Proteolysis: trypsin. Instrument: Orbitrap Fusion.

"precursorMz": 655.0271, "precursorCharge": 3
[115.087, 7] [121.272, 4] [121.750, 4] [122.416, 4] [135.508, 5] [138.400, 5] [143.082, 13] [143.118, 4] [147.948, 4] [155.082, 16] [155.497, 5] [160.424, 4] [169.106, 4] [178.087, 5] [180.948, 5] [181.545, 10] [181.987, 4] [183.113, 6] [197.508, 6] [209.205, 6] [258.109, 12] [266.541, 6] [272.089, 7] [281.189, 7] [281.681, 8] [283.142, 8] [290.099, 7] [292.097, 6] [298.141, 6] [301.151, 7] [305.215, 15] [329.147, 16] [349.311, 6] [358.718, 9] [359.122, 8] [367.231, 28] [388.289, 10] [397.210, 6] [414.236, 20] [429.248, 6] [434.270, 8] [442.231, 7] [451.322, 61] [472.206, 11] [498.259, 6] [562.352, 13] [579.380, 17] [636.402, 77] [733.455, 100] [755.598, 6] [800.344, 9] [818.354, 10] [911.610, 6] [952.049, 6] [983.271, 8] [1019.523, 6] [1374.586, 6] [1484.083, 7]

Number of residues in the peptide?
It has 17 residues.

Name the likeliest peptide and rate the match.
AAEGISSDSLLSVPGQK(tmtpro)
How sure: firm, 99%

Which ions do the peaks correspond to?
115.087 = a2 | 143.082 = b2 | 155.082 = internal PG | 258.109 = internal AEG | 272.089 = internal SSD-H2O | 281.681 = y2-NH3++ | 283.142 = internal PGQ | 290.099 = internal SSD | 301.151 = a4 | 305.215 = whole tag | 329.147 = b4 | 358.718 = y4-NH3++ | 367.231 = y4++ | 414.236 = a5 | 442.231 = b5 | 451.322 = y1 | 562.352 = y2-NH3 | 579.380 = y2 | 636.402 = y3 | 733.455 = y4 | 800.344 = b9-H2O | 818.354 = b9

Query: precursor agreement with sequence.
Calculation gives m/z 655.0271, hence an error of 0.0 ppm.